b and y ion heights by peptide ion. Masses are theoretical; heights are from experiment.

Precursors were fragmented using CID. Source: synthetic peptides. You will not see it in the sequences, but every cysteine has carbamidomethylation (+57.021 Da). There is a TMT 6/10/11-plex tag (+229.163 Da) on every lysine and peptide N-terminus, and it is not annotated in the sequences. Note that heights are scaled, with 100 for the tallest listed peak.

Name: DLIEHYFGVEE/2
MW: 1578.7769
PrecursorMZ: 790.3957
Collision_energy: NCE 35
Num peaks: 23
277.103 1 y2
345.197 4 b1
419.237 29 b5^2+
433.193 5 y4
458.281 3 b2
500.769 34 b6^2+
571.365 7 b3
574.303 26 b7^2+
580.261 8 y5
602.814 100 b8^2+
652.348 56 b9^2+
700.408 18 b4
716.869 86 b10^2+
743.325 6 y6
837.467 25 b5
880.384 5 y7
1000.530 22 b6
1009.426 2 y8
1122.510 1 y9
1147.599 7 b7
1204.620 2 b8
1235.594 2 y10
1303.688 2 b9

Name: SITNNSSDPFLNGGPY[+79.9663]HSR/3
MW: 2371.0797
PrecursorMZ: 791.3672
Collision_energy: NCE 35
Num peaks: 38
262.151 3 y2
317.202 3 b1
370.150 4 y5^2+
399.210 7 y3
427.171 9 y7^2+
430.286 7 b2
484.193 6 y8^2+
531.334 7 b3
540.735 8 y9^2+
614.269 12 y10^2+
642.240 9 y4
645.377 14 b4
662.795 83 y11^2+
720.309 20 y12^2+
739.292 27 y5
759.420 72 b5
763.825 65 y13^2+
796.314 7 y6
807.341 4 y14^2+
846.452 10 b6
853.335 23 y7
864.362 3 y15^2+
921.384 4 y16^2+
933.484 12 b7
967.378 22 y8
971.908 5 y17^2+
1028.450 6 y18^2+
1048.511 100 b8
1055.975 9 b17^2+
1080.462 11 y9
1099.491 14 b18^2+
1145.564 2 b9
1227.531 2 y10
1292.632 6 b10
1324.583 5 y11
1405.716 3 b11
1519.759 1 b12
1576.781 1 b13

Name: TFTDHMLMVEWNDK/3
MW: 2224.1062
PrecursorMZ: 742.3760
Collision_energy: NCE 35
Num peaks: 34
331.218 2 b1
376.276 35 y1
416.214 23 b5^2+
478.286 2 b2
481.734 42 b6^2+
491.303 20 y2
510.272 5 y6^2+
538.276 88 b7^2+
575.792 3 y7^2+
579.334 15 b3
603.796 97 b8^2+
605.346 52 y3
632.334 5 y8^2+
653.330 68 b9^2+
694.361 20 b4
697.854 7 y9^2+
717.852 100 b10^2+
766.384 8 y10^2+
791.425 70 y4
810.891 22 b11^2+
823.897 3 y11^2+
831.420 15 b5
867.913 37 b12^2+
874.421 2 y12^2+
920.468 55 y5
925.426 25 b13^2+
947.955 3 y13^2+
962.460 7 b6
1019.536 20 y6
1075.544 5 b7
1150.576 12 y7
1206.585 3 b8
1263.661 5 y8
1434.696 2 b10

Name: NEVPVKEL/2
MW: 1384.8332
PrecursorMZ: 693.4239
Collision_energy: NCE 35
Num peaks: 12
344.213 10 b1
473.256 66 b2
563.355 20 b6^2+
572.324 68 b3
618.402 10 y3
627.877 62 b7^2+
669.377 3 b4
717.471 2 y4
768.445 6 b5
814.524 100 y5
913.592 32 y6
1042.635 7 y7

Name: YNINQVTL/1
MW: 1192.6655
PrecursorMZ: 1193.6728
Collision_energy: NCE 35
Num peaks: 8
393.234 4 b1
507.276 13 b2
620.361 16 b3
734.403 19 b4
801.446 1 y7
862.462 71 b5
961.530 100 b6
1062.578 50 b7

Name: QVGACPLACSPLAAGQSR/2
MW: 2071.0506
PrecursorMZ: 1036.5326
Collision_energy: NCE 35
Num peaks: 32
358.229 33 b1
447.231 9 y4
457.297 25 b2
514.319 26 b3
518.268 9 y5
585.356 32 b4
589.305 10 y6
702.389 2 y7
744.358 4 y14^2+
745.386 58 b5
799.442 36 y8
842.439 4 b6
857.922 3 y17^2+
886.474 27 y9
955.523 34 b7
1026.560 9 b8
1046.505 27 y10
1117.542 37 y11
1186.591 16 b9
1230.626 6 y12
1273.623 16 b10
1327.679 100 y13
1483.760 9 b12
1487.709 29 y14
1554.797 11 b13
1558.746 11 y15
1615.768 42 y16
1625.834 7 b14
1682.856 1 b15
1714.836 27 y17
1810.914 2 b16
1897.946 4 b17

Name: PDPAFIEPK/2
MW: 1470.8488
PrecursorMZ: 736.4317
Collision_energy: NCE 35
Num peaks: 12
376.276 4 y1
442.250 100 b2
473.328 50 y2
602.371 5 y3
610.340 3 b4
715.455 8 y4
757.408 6 b5
862.524 3 y5
870.492 6 b6
933.561 1 y6
999.535 21 b7
1030.613 76 y7

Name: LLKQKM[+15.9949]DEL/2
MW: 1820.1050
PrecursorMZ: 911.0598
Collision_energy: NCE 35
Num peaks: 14
343.254 3 b1
456.338 4 b2
649.960 14 b5^2+
683.394 1 y7^2+
723.478 6 b6^2+
739.936 4 y8^2+
780.991 100 b7^2+
813.596 38 b3
845.512 31 b8^2+
880.465 20 y5
941.655 5 b4
1008.523 3 y6
1365.781 3 y7
1478.865 4 y8

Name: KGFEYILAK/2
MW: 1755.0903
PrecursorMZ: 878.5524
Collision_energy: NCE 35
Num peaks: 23
376.276 100 y1
447.313 68 y2
460.784 13 b4^2+
483.297 1 y6^2+
542.316 29 b5^2+
560.397 65 y3
585.342 8 y8^2+
587.428 73 b1
598.858 33 b6^2+
644.450 17 b2
655.400 34 b7^2+
673.481 32 y4
690.918 19 b8^2+
791.518 41 b3
836.544 69 y5
920.561 68 b4
965.587 21 y6
1083.624 47 b5
1112.655 13 y7
1169.677 93 y8
1196.708 66 b6
1309.792 66 b7
1380.829 63 b8

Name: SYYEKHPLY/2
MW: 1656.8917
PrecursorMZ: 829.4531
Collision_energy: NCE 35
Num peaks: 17
317.202 3 b1
392.218 7 y3
480.266 5 b2
529.277 2 y4
565.318 19 b5^2+
633.848 100 b6^2+
643.329 6 b3
671.356 1 y8^2+
682.374 17 b7^2+
738.916 84 b8^2+
772.371 21 b4
886.535 16 y5
1015.577 6 y6
1129.629 19 b5
1178.641 7 y7
1266.688 30 b6
1341.704 4 y8

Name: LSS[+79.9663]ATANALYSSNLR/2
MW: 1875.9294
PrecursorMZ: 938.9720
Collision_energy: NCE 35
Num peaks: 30
288.203 3 y2
343.254 32 b1
402.246 9 y3
430.286 24 b2
489.278 14 y4
554.791 1 y10^2+
576.310 37 y5
597.285 3 b3
640.833 2 y12^2+
668.322 3 b4
724.332 9 y13^2+
739.373 51 y6
767.849 2 y14^2+
769.369 7 b5
840.407 13 b6
852.457 35 y7
923.495 26 y8
954.450 11 b7
1025.487 16 b8
1037.537 43 y9
1108.575 52 y10
1138.571 26 b9
1209.622 41 y11
1280.659 100 y12
1301.634 19 b10
1388.666 3 b11
1447.658 8 y13
1534.690 9 y14
1589.741 4 b13
1702.825 8 b14

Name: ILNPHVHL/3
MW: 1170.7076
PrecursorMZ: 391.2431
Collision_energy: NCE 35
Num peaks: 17
132.102 9 y1
253.148 2 y4^2+
269.161 9 y2
301.674 69 y5^2+
343.254 18 b1
358.696 2 y6^2+
368.229 19 y3
402.750 18 b5^2+
452.284 26 b6^2+
456.338 24 b2
505.288 11 y4
520.814 100 b7^2+
570.381 49 b3
602.341 20 y5
667.434 2 b4
804.493 1 b5
903.561 7 b6

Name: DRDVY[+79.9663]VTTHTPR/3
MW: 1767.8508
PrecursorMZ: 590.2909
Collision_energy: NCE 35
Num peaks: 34
175.119 7 y1
251.153 11 b2^2+
255.643 8 y4^2+
272.172 43 y2
306.167 2 y5^2+
308.666 100 b3^2+
345.197 23 b1
356.690 6 y6^2+
358.200 23 b4^2+
373.219 21 y3
406.225 3 y7^2+
479.715 76 b5^2+
501.298 8 b2
510.278 26 y4
527.740 10 y8^2+
529.250 34 b6^2+
577.274 10 y9^2+
579.773 13 b7^2+
611.326 19 y5
616.325 9 b3
630.297 5 b8^2+
634.787 4 y10^2+
698.827 14 b9^2+
712.374 44 y6
715.394 5 b4
749.350 26 b10^2+
797.877 36 b11^2+
811.442 17 y7
958.423 2 b5
1054.472 8 y8
1057.492 3 b6
1153.540 17 y9
1158.539 2 b7
1268.567 2 y10

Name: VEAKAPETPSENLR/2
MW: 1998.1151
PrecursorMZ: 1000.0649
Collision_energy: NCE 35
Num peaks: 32
329.239 8 b1
402.246 12 y3
458.281 23 b2
529.318 9 b3
531.289 3 y4
592.358 6 b7^2+
618.321 2 y5
642.882 6 b8^2+
715.373 34 y6
734.924 4 b10^2+
735.909 8 y11^2+
771.428 68 y12^2+
799.445 13 b11^2+
816.421 71 y7
835.949 32 y13^2+
856.467 25 b12^2+
886.576 79 b4
913.009 37 b13^2+
945.464 4 y8
957.613 100 b5
1042.516 94 y9
1054.666 3 b6
1113.553 46 y10
1183.709 58 b7
1284.756 18 b8
1468.841 1 b10
1470.811 13 y11
1541.849 11 y12
1597.884 9 b11
1670.891 13 y13
1711.927 2 b12
1825.011 10 b13